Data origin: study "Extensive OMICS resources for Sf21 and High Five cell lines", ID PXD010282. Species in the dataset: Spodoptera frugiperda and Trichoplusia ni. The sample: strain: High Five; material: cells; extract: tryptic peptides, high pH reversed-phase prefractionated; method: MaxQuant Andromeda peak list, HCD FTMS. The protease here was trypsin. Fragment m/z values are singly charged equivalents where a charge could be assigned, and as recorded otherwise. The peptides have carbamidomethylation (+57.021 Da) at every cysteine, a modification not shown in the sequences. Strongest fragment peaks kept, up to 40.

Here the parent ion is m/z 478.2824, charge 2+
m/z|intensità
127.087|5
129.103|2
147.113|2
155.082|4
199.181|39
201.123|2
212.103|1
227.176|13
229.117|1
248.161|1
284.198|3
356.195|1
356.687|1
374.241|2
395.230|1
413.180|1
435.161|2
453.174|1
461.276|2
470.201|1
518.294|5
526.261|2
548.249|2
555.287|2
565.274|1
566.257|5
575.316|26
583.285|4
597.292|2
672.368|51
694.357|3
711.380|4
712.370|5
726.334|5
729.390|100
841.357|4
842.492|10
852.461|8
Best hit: LLGPGGSNLK, very strong, 99%
Chemical formula: C42H74N12O13
Theoretical neutral mass: 954.5498 Da
Precursor error: +0.4 ppm
Protein match: polyribonucleotide nucleotidyltransferase (LOC113504870, A0A7E5WSM3)
Protein positions: 601-610
Order taken from the database: N8-L9
Identified fragments: y8 (729.390), y7 (672.368), a2 (199.181), y6 (575.316), b2 (227.176), internal-GP-CO (127.087), y5 (518.294), y8-NH3 (712.370), y8-H2O (711.380), internal-GP (155.082), b3 (284.198), y1 (147.113), y3 (374.241), y1-H2O (129.103), y4 (461.276), internal-PGGSNL (526.261), y8-H2O++ (356.195), internal-PGGSN (413.180), internal-GPG (212.103), y8-NH3++ (356.687)